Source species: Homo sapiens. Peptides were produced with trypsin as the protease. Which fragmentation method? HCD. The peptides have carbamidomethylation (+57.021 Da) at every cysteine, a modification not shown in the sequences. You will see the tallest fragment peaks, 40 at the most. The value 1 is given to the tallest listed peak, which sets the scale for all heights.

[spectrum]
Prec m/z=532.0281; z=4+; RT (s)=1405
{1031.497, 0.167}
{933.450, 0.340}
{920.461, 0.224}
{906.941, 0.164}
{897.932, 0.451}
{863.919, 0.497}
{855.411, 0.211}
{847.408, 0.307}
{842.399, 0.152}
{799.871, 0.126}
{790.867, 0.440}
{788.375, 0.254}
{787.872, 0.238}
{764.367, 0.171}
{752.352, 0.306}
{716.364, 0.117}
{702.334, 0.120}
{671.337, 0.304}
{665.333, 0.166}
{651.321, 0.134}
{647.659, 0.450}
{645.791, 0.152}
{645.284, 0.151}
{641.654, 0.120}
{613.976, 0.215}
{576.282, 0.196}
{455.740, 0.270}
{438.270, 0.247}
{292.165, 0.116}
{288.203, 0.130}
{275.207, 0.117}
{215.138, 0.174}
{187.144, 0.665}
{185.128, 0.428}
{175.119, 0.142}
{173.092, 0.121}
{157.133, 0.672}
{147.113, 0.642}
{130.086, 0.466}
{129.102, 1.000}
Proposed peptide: LATLTSRVEEDSNRDYKK, 90%
Explained intensity: 62%; Backbone bonds with an ion: 8 of 17; Protein's organism: Homo sapiens; Neutral mass: 2124.083 Da; Residues whose order the peaks leave open: T5-D11, S12-D15
Peaks accounted for:
129.102 → y1-H2O
130.086 → y1-NH3
147.113 → y1
157.133 → a2
173.092 → int(AT)
185.128 → b2
187.144 → int(TL-CO)
215.138 → int(TL)
275.207 → y2
292.165 → int(YK)
438.270 → y3
455.740 → y7++
576.282 → y14+++
613.976 → y15+++
647.659 → y16+++
671.337 → y17+++
855.411 → y14-NH3++
863.919 → y14++
920.461 → y15++